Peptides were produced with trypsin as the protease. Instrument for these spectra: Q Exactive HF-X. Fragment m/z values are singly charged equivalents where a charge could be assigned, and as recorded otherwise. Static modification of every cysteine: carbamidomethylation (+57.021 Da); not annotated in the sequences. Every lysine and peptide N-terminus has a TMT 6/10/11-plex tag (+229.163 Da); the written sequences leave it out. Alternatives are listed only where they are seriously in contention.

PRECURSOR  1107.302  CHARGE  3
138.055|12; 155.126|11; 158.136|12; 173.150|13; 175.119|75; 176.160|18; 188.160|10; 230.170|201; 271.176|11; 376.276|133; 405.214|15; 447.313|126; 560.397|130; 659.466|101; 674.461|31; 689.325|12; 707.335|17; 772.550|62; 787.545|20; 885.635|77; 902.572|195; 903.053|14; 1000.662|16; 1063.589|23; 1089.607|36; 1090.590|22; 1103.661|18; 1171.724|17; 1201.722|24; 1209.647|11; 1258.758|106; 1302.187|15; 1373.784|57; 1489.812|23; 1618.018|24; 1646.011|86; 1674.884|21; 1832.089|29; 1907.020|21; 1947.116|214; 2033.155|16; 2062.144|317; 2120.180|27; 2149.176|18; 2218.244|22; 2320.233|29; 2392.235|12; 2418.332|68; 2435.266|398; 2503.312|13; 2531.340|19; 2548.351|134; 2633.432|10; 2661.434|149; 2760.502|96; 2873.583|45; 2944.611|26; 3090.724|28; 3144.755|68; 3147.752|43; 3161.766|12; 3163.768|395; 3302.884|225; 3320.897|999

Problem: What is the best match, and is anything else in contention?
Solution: SKLDAEVSKWDDSGNDIIVLAK (99%)

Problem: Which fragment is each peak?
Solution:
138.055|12 none; 155.126|11 none; 158.136|12 none; 173.150|13 none; 175.119|75 none; 176.160|18 none; 188.160|10 none; 230.170|201 tag ion; 271.176|11 none; 376.276|133 y(1); 405.214|15 none; 447.313|126 y(2); 560.397|130 y(3); 659.466|101 y(4); 674.461|31 b(2); 689.325|12 none; 707.335|17 none; 772.550|62 y(5); 787.545|20 b(3); 885.635|77 y(6); 902.572|195 b(4); 903.053|14 none; 1000.662|16 y(7); 1063.589|23 none; 1089.607|36 none; 1090.590|22 none; 1103.661|18 none; 1171.724|17 y(9); 1201.722|24 b(7); 1209.647|11 none; 1258.758|106 y(10); 1302.187|15 none; 1373.784|57 y(11); 1489.812|23 none; 1618.018|24 a(9); 1646.011|86 b(9); 1674.884|21 y(13); 1832.089|29 b(10); 1907.020|21 none; 1947.116|214 b(11); 2033.155|16 none; 2062.144|317 b(12); 2120.180|27 none; 2149.176|18 b(13); 2218.244|22 y(16); 2320.233|29 b(15); 2392.235|12 none; 2418.332|68 y(18); 2435.266|398 b(16); 2503.312|13 none; 2531.340|19 b(17)-NH3; 2548.351|134 b(17); 2633.432|10 a(18); 2661.434|149 b(18); 2760.502|96 b(19); 2873.583|45 b(20); 2944.611|26 b(21); 3090.724|28 none; 3144.755|68 none; 3147.752|43 none; 3161.766|12 none; 3163.768|395 none; 3302.884|225 none; 3320.897|999 none

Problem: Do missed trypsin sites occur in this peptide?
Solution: The sequence shows 2: after K2 and K9.

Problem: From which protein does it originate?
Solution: Catenin alpha-1 (CTNNA1, P35221), residues 696 to 717.

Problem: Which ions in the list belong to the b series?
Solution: b2, b3, b4, b7, b9, b10, b11, b12, b13, b15, b16, b17, b18, b19, b20 and b21.